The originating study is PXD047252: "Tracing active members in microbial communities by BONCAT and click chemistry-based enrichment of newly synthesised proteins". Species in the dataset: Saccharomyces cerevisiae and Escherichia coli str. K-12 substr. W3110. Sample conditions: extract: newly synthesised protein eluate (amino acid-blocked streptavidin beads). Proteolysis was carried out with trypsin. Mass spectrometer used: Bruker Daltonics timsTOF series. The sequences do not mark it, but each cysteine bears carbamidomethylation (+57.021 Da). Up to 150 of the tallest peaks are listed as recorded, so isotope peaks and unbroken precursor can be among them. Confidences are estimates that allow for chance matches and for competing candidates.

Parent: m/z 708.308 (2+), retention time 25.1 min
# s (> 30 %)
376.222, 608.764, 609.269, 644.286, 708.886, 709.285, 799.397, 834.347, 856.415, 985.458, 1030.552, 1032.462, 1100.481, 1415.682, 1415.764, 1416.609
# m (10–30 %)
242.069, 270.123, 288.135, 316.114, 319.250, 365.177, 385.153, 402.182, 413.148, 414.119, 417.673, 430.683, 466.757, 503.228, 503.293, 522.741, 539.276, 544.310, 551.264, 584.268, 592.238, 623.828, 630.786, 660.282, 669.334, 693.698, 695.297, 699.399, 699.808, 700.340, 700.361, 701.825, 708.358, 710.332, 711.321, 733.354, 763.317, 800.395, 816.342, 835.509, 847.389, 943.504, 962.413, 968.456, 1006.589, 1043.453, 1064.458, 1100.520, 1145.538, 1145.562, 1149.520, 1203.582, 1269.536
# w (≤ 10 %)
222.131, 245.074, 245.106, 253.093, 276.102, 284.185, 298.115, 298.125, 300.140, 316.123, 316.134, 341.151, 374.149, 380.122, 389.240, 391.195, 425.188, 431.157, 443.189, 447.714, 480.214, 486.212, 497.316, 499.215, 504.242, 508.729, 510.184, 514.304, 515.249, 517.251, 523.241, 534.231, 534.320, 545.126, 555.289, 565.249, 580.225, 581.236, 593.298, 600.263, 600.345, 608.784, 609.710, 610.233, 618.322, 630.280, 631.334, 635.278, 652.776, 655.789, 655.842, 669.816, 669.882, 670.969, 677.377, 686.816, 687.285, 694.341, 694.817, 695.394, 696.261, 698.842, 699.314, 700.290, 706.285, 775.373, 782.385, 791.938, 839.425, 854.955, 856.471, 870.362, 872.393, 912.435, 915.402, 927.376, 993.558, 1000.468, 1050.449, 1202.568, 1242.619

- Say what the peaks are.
  799.397 y6; 856.415 y7; 1100.481 y9; 376.222 y3; 985.458 y8; 413.148 b3-H2O; 539.276 y4; 288.135 a2; 1269.536 y10-NH3; 699.808 precursor-NH3^2; 800.395 y6 isotope; 316.134 b2; 782.385 y6-NH3; 298.115 b2-H2O; 431.157 b3; 635.278 y10-NH3^2; 391.195 y6-H2O^2; 699.314 precursor-H2O^2; 696.261 b6-H2O

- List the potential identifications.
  {"EWDEGPYYQTK": "99%"}

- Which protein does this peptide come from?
  Glutamate--tRNA ligase (gltX, P04805, Escherichia coli), residues 67 to 77.

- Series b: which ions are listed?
  b2 and b3.

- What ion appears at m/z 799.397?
  Ion: y6. m/z: 799.397. Corresponds to the last 6 residues (PYYQTK), charge 1+.